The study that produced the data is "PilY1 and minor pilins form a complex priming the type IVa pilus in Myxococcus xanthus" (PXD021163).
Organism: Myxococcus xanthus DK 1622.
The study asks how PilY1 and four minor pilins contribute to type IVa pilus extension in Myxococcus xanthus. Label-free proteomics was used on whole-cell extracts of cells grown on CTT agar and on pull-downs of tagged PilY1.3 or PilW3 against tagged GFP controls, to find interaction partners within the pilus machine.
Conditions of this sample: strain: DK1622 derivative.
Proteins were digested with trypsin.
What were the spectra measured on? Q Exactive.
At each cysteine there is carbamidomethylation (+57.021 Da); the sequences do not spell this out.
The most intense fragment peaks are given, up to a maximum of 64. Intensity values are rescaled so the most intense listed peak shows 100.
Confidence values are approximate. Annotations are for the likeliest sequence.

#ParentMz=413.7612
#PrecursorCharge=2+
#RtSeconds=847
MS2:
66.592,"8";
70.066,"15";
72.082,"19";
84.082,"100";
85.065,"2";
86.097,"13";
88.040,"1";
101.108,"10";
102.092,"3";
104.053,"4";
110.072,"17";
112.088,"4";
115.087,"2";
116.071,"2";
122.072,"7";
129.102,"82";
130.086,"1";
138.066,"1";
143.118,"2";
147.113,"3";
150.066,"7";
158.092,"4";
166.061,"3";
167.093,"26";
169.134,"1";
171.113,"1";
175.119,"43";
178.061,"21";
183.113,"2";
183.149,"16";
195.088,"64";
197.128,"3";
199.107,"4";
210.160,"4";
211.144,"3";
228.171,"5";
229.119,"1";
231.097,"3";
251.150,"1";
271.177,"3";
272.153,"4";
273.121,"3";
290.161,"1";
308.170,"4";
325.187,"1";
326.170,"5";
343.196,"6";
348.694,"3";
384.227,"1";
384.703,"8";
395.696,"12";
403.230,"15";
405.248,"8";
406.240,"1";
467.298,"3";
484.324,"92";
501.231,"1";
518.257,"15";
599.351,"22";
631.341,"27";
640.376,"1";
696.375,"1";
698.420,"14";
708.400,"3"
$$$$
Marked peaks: y1+ +R 175.119, y4+ +PVI 484.324, y5+ +D 599.351, y6+ +V 698.420, b2+ +KV 228.171, b3+ +D 343.196, y1-NH3+ 158.092, y2-NH3+ 271.177, y4-NH3+ 467.298, b2-H2O+ 210.160, b2-NH3+ 211.144, b3-H2O+ 325.187, b3-NH3+ 326.170, a1+ 101.108, p-NH3++ 405.248, P immonium 70.066, V immonium 72.082, K-NH3 immonium 84.082, L/I immonium 86.097, D immonium 88.040, R-NH3 immonium 112.088
Possible peptides: {"KVDPVIR": "98%"}
Formula: C37H67N11O10 | Calculated mass: 825.5072 Da | Precursor error: +0.7 ppm | Matched intensity: 49% | Cleavages seen: 4 of 6 | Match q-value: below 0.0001
Probably co-isolated: GHLDLDR, 2+, precursor 413.21. Ions: b2+ 195.088, b3+ 308.170, y3+ 403.230, y4+ 518.257, y5+ 631.341